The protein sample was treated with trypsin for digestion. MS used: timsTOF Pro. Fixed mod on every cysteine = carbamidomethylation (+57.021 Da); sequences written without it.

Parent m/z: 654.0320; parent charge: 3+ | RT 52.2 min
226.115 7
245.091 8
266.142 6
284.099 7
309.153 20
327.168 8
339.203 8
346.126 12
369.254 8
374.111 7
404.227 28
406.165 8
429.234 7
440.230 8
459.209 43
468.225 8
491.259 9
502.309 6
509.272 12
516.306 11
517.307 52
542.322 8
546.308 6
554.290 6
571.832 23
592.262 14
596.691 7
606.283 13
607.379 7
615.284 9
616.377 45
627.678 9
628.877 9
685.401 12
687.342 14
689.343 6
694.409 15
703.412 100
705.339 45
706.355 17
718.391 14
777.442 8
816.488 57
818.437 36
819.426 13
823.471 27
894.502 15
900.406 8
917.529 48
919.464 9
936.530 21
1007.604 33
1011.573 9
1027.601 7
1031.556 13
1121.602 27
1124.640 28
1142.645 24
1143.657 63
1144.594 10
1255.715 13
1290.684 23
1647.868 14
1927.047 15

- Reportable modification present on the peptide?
  No modification to report.

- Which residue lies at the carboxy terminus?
  Arginine, R.

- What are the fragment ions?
  - y3 +QTR, 404.227
- y4 +L, 517.307
- y5 +V, 616.377
- y6 +S, 703.412
- y7 +L, 816.488
- y8 +T, 917.529
- y10 +PQ, 1142.645
- y10^2, 571.832
- y11 +L, 1255.715
- b5, 592.262
- b6 +I, 705.339
- b7 +L, 818.437
- b10 +PQT, 1144.594
- y6-H2O, 685.401
- y9-H2O, 1027.601
- y10-H2O, 1124.640
- b6-H2O, 687.342
- int. PQT-H2O, 309.153
- int. PQT, 327.168
- int. LPQ, 339.203
- int. SEE, 346.126
- int. SEEI, 459.209

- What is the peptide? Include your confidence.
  {"FVSEEILPQTLSVLQTR": "99%"}

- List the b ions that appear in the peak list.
  b5, b6, b7 and b10.

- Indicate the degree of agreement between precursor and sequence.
  The calculated m/z comes out at 654.0298, for an error of +3.3 ppm.